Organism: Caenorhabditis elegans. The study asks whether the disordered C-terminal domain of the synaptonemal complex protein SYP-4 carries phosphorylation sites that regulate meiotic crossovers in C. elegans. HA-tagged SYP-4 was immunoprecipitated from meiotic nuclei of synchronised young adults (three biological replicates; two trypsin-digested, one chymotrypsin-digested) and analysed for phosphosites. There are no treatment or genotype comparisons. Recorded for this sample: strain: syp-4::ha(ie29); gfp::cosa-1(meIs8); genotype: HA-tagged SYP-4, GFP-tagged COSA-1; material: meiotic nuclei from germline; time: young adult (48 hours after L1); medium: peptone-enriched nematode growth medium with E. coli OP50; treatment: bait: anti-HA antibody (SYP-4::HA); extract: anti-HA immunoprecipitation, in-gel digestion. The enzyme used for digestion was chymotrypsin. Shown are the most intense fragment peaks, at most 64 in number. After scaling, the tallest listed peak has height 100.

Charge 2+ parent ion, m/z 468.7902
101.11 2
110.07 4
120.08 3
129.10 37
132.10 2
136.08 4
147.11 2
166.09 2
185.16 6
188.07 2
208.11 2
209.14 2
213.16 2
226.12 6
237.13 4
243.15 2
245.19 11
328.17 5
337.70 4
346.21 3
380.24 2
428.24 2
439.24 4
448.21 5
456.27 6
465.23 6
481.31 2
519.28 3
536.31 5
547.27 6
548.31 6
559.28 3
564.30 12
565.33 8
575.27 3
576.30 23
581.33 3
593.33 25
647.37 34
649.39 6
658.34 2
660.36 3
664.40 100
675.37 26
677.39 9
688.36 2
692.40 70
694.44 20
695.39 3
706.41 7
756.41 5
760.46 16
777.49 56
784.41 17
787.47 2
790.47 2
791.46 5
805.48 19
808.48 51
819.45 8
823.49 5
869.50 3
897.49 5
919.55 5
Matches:
#1 KNGRHVIL, 99%
Molecular formula: C41H73N15O10
Monoisotopic mass: 935.5665 Da
Bonds covered: 6 of 7
Stretches of unproven order: G3-R4
Peak annotations: {"664.40": "a6", "692.40": "b6", "777.49": "a7", "808.48": "y7", "675.37": "b6-NH3", "593.33": "b5", "576.30": "b5-NH3", "694.44": "y6", "805.48": "b7", "245.19": "y2", "565.33": "a5", "456.27": "b4", "465.23": "internal NGRH", "226.12": "b2-NH3", "791.46": "y7-NH3", "328.17": "internal NGR", "110.07": "imm. H", "337.70": "b6-H2O²⁺", "439.24": "b4-NH3", "243.15": "b2", "481.31": "y4", "101.11": "a1", "787.47": "b7-H2O", "132.10": "y1"}